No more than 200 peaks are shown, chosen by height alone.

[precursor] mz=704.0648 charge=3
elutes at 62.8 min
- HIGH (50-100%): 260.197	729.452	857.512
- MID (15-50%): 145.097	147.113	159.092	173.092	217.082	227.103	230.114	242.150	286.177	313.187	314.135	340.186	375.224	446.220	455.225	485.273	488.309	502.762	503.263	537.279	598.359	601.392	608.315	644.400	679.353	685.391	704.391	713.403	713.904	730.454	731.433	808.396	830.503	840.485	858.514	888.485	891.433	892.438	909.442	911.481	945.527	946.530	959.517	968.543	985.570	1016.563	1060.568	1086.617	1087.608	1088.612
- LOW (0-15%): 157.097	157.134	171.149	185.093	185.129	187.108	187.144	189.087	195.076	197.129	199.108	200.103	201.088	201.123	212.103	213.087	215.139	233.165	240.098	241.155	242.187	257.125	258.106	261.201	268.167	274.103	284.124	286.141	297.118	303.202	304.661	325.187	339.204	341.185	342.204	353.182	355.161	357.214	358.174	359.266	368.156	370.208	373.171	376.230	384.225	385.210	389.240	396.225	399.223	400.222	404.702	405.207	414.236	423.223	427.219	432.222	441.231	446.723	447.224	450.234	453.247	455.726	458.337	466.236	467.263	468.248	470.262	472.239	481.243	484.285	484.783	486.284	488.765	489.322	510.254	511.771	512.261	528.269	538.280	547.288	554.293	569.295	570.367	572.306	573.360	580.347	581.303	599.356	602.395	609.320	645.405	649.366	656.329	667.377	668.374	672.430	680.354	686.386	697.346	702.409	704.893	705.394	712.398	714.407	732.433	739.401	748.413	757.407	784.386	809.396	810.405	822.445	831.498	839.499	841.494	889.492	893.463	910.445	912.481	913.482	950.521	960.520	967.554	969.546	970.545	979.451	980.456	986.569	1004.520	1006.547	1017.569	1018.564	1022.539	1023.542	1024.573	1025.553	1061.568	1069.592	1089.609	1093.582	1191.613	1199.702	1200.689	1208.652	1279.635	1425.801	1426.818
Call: TALQALSPELTQQGAIIDLK (confidence 99%)
Formula: C93H160N24O31; Precursor mass error: +2.1 ppm; Explained intensity: 51%; Cleavages seen: 17 of 19; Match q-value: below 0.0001; Source protein: Iron-regulated protein (GPY51_00955, A0A6L9JE22); Residues: 34-53; Protein's organism: Photorhabdus laumondii; Order taken from the database: T1-A2, P8-E9
Assignments: 729.452 [y7]; 260.197 [y2]; 857.512 [y8]; 173.092 [b2]; 375.224 [y3]; 730.454 [y7 iso1]; 147.113 [y1]; 840.485 [y8-17]; 488.309 [y4]; 1086.617 [y10]; 485.273 [b5]; 242.150 [int(LQ)]; 227.103 [int(PE)]; 968.543 [y9-17]; 911.481 [b9]; 598.359 [b6]; 230.114 [int(TQ)]; 685.391 [b7]; 985.570 [y9]; 340.186 [int(PEL)]; 313.187 [int(ALQ)]; 145.097 [a2]; 601.392 [y5]; 858.514 [y8 iso1]; 286.177 [b3]; 314.135 [int(SPE)]; 713.904 [y13^2 iso1]; 713.403 [y13^2]; 841.494 [y8-17 iso1]; 414.236 [b4]; 969.546 [y9-17 iso1]; 667.377 [b7-18]; 912.481 [b9 iso1]; 185.129 [int(AL)]; 215.139 [int(LT)]; 986.569 [y9 iso1]; 672.430 [y6]; 467.263 [b5-18]; 580.347 [b6-18]; 257.125 [int(QQ)]; 1199.702 [y11]; 199.108 [int(PE-28)]; 484.285 [y9-18^2]; 357.214 [y3-18]; 468.248 [b5-17]; 1200.689 [y11 iso1]; 185.093 [int(SP)]; 342.204 [int(IID)]; 839.499 [y8-18]; 668.374 [b7-18 iso1]; 441.231 [int(PELT)]; 427.219 [int(LSPE)]; 200.103 [int(QA)]; 484.783 [y9-18^2 iso1]; 472.239 [int(ELTQ)]; 686.386 [b7 iso1]; 197.129 [int(LT-18)]; 157.134 [int(AL-28)]; 261.201 [y2 iso1]; 602.395 [y5 iso1]; 187.144 [int(LT-28)]; 1024.573 [b10]; 570.367 [a6]; 486.284 [b5 iso1]; 376.230 [y3 iso1]; 201.123 [int(LS)]; 212.103 [int(TQ-18)]; 569.295 [int(PELTQ)]; 400.222 [int(QALS)]; 714.407 [y13^2 iso2]; 370.208 [int(QGAI)]; 697.346 [int(PELTQQ)]; 242.187 [y2-18]; 967.554 [y9-18]; 1425.801 [y13]; 157.097 [int(SP-28)]; 384.225 [int(ALQA)]; 1069.592 [y10-17]; 1426.818 [y13 iso1]; 599.356 [b6 iso1]; 358.174 [int(TQQ)]; 341.185 [int(PEL) iso1]; 268.167 [b3-18]; 913.482 [b9 iso2]; 970.545 [y9-17 iso2]; 396.225 [b4-18]

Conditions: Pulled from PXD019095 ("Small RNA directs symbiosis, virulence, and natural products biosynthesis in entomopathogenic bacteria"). Organism(s): Photorhabdus laumondii. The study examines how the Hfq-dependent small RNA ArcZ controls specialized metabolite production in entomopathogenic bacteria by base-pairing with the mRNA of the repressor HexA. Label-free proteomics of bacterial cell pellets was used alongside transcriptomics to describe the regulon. The proteins were cleaved with trypsin. For these measurements the instrument was Q Exactive.